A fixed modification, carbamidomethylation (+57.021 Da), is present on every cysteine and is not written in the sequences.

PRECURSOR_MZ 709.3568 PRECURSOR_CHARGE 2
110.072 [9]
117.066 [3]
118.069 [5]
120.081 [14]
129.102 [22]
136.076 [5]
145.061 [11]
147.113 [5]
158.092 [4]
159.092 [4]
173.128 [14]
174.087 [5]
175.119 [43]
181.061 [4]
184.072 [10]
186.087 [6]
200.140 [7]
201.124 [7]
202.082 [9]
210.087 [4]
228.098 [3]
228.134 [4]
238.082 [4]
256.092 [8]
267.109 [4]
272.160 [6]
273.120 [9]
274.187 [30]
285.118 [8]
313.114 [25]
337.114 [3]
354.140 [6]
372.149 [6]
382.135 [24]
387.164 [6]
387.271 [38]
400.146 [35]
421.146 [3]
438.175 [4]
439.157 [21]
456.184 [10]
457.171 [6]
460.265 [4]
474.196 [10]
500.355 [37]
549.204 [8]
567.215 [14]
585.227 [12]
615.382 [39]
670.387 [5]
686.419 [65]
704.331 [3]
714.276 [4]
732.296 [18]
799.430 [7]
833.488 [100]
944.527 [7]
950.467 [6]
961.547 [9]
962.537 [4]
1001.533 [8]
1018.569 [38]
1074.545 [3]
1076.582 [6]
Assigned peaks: internal-SG-CO = 117.07, Imm-F = 120.08, internal-SG = 145.06, y1-NH3 = 158.09, y1 = 175.12, b2-H2O = 181.06, internal-SGG-H2O = 184.07, internal-GQ = 186.09, internal-SGG = 202.08, a3 = 228.10, b3-H2O = 238.08, b3 = 256.09, internal-SGQ = 273.12, y2 = 274.19, a4 = 285.12, b4 = 313.11, a5 = 372.15, b5-H2O = 382.14, y3 = 387.27, b5 = 400.15, b6-H2O = 439.16, b6 = 457.17, y4 = 500.36, b7-H2O = 567.22, b7 = 585.23, y5 = 615.38, y6 = 686.42, b8 = 732.30, y7 = 833.49, y8-NH3 = 944.53, y8 = 961.55, y9-NH3 = 1001.53, y9 = 1018.57
Putative IDs:
1. (-17.03)-QSGGSGQFADIIVR - almost certain
PTMs: cyclisation to pyroglutamate on the N-terminus
Error: -0.5 ppm
Share of listed intensity explained: 77%
Bond coverage: 11 of 13
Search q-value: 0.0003
Source protein: Elongation factor G, chloroplastic (LOC100820968, A0A0Q3E7E5)

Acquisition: The sample was prepared from Brachypodium distachyon. The sample: material: leaf; health: healthy; extract: co-immunoprecipitation eluate, in-gel trypsin digest. Proteins were cut into peptides with trypsin. The instrument used was Q Exactive HF. Fragment m/z values are singly charged equivalents where a charge could be assigned, and as recorded otherwise.